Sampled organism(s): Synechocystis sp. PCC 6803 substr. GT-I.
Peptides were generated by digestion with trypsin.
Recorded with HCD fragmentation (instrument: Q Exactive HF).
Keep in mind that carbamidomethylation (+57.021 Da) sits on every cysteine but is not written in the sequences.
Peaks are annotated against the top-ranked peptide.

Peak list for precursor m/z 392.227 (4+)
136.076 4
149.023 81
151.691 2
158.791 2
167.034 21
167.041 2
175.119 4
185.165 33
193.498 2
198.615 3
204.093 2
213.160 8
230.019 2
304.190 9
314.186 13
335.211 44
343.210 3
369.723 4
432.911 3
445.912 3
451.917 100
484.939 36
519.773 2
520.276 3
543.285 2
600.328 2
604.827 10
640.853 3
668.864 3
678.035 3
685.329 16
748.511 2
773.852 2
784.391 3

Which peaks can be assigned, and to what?
175.119 [y1]; 185.165 [a2]; 213.160 [b2]; 314.186 [y8+++]; 335.211 [y6++]; 343.210 [y3]; 432.911 [y12+++]; 451.917 [y13+++]; 484.939 [y14+++]; 519.773 [y9-NH3++]; 604.827 [y11-NH3++]; 668.864 [y13-NH3++]

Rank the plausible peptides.
IVGAGLDRN(+0.98)GLRPAR, probability 95%

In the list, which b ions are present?
b2.